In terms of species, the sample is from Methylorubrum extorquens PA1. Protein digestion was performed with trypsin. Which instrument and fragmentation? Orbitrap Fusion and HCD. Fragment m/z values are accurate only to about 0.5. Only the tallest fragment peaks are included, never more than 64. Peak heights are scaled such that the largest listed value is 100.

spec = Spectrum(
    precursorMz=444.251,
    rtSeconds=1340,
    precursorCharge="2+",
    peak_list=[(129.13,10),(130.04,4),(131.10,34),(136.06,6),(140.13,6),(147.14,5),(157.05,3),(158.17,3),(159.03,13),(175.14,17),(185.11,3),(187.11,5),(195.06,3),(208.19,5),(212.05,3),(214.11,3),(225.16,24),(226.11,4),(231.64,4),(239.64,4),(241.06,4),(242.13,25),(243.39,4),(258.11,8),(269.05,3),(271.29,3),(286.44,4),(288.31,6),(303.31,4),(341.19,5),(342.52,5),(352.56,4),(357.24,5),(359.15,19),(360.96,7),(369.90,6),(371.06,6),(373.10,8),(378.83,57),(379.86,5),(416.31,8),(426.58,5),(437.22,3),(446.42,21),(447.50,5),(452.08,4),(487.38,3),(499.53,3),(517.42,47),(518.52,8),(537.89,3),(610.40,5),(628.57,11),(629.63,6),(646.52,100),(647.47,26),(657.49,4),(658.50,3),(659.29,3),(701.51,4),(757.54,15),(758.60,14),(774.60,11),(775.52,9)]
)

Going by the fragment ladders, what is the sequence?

In neutral form, the 2+ precursor at m/z 444.251 has a mass of 886.487 Da.

y series read C-terminus first; origin at water plus a proton (19.018):
y1 175.14: +156.12 = R
y2 288.31: +113.17 = L/I
y3 359.15: +70.84 = A
y4 446.42: +87.27 = S
y5 517.42: +71.00 = A
y6 646.52: +129.10 = E
y7 774.60: +128.08 = K/Q
Delta (MH+ - last y): 112.89 = L/I

Record: peptide IQEASALR, matched; mass 886.487 Da, calculated. The mass differences alone cannot distinguish L from I or K from Q.

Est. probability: 99%
Assignments: y(6) = 646.52; y(7)-H2O^2 = 378.83; y(5) = 517.42; y(6) iso1 = 647.47; b(2) = 242.13; b(2)-NH3 = 225.16; y(4) = 446.42; y(3) = 359.15; y(1) = 175.14; y(7)-NH3 = 757.54; y(6)-H2O = 628.57; y(7) = 774.60; y(5) iso1 = 518.52; y(2) = 288.31; y(4) iso1 = 447.50; y(2)-NH3 = 271.29